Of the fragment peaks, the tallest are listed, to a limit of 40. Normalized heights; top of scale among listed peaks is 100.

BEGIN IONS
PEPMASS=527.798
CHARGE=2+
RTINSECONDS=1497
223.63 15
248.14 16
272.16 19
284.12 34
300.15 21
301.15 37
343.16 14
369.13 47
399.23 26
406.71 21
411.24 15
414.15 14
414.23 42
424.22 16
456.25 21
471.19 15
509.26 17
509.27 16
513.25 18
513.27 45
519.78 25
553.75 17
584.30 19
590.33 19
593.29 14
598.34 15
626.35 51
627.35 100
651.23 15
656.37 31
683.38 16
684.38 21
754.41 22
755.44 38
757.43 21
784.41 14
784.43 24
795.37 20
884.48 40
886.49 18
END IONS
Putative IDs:
- [+57.0215]-IEKSPAPQK (prob. 65%)
Precursor neutral mass: 1053.581 Da
Marked peaks: a2 (272.16), b2 (300.15), y6 (627.35), y7 (755.44), y8 (884.48)

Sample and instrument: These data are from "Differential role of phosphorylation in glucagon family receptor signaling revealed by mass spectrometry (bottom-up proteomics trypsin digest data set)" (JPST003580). Organism of origin: Homo sapiens. Sample details: strain: FreeStyle 293-F; material: cells; treatment: glucagon (1-29); dose: 1 µM; time: 10 min. The digesting enzyme was trypsin.